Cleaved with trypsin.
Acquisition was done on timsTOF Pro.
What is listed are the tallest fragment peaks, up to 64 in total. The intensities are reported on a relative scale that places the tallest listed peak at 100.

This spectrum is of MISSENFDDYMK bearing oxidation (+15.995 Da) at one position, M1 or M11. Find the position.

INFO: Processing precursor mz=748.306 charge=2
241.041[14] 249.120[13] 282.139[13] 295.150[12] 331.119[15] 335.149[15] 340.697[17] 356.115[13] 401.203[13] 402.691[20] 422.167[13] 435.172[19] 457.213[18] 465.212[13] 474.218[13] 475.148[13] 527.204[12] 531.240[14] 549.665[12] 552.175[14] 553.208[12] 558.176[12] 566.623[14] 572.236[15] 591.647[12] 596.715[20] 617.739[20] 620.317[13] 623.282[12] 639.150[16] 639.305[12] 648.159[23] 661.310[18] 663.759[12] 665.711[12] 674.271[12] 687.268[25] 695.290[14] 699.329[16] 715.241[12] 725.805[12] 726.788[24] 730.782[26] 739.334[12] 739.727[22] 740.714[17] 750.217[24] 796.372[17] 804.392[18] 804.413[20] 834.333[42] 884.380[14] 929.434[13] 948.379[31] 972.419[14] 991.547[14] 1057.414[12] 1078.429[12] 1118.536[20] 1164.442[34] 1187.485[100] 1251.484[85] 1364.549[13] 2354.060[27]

The modification lies on M11, hence MISSENFDDYM(+15.99)K. The site that agrees with y6 at 834.333, y9 at 1164.442 and y10 at 1251.484 is M11 and not M1.

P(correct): 0.99
Ions assigned:
* 457.213 = y3
* 572.236 = y4
* 617.739 = y10-NH3 2+
* 674.271 = y11-NH3 2+
* 687.268 = y5
* 834.333 = y6
* 884.380 = y7-CH4SO
* 948.379 = y7
* 1164.442 = y9
* 1187.485 = y10-CH4SO
* 1251.484 = y10
* 1364.549 = y11